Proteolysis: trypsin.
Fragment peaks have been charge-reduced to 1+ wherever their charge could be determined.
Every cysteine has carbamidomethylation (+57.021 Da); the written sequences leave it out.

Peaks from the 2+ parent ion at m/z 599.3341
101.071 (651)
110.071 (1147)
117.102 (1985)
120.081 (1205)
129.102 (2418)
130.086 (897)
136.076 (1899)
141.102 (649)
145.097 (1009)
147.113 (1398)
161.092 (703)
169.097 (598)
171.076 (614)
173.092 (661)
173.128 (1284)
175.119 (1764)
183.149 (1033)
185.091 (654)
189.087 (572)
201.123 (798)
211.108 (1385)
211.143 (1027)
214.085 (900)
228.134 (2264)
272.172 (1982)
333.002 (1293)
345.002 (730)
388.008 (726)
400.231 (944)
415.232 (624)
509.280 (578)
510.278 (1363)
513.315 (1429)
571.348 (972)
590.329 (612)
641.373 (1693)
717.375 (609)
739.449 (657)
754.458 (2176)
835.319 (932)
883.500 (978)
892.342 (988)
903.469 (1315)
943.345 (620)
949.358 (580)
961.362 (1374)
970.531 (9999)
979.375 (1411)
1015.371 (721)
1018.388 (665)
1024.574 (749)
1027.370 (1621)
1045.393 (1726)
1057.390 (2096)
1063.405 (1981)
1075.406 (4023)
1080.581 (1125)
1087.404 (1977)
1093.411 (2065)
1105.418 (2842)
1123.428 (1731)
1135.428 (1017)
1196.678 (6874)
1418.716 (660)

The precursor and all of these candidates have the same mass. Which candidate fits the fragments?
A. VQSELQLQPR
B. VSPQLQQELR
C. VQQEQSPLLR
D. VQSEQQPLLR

Answer A: VQSELQLQPR. b and y ions with a match: 9 for A, 1 for B, 3 for C and 5 for D.

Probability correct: 0.99
Fragment assignments:
immonium Q 101.071
y1 175.119
b2-NH3 211.108
b2 228.134
y2 272.172
y3 400.231
y4 513.315
prec-H2O++ 590.329
y5 641.373
y6 754.458
y7 883.500
y8 970.531
y9-H2O 1080.581